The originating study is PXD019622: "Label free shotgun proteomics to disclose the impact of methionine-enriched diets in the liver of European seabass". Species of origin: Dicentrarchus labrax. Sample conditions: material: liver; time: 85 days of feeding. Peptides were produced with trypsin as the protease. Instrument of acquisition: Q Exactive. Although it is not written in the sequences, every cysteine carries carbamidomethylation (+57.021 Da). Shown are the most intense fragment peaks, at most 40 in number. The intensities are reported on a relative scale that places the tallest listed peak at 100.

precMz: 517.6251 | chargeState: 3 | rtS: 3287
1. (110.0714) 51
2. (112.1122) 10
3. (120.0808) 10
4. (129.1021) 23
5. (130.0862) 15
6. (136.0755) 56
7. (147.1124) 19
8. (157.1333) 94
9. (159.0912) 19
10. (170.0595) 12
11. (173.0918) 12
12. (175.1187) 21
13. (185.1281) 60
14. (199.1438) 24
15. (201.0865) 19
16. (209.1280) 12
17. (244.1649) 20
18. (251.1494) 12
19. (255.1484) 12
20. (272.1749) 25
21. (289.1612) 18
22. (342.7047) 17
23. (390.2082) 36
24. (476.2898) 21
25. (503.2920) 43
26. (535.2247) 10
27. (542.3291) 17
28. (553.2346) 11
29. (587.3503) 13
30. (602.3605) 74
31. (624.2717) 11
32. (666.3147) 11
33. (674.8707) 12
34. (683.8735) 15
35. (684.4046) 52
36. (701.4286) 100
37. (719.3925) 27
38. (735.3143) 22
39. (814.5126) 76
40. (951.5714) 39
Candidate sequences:
#1 LAEASQHLVVLTGGR - 0.99
Theoretical neutral mass: 1549.8576 Da
Share of listed intensity explained: 72%
Bond coverage: 10 of 14
Order not fixed by the main ion series: E3-Q6
Annotated peaks: y(1) 175.12 | y(3) 289.16 | y(4) 390.21 | y(5) 503.29 | y(6) 602.36 | y(7) 701.43 | y(8) 814.51 | y(9) 951.57 | y(9)++ 476.29 | y(13)++ 683.87 | y(14)++ 719.39 | b(2) 185.13 | y(7)-NH3 684.40 | y(7)-NH3++ 342.70 | y(13)-H2O++ 674.87 | a(2) 157.13 | int AE-CO 173.09 | int VV 199.14 | int AE 201.09 | int HL 251.15 | imm(H) 110.07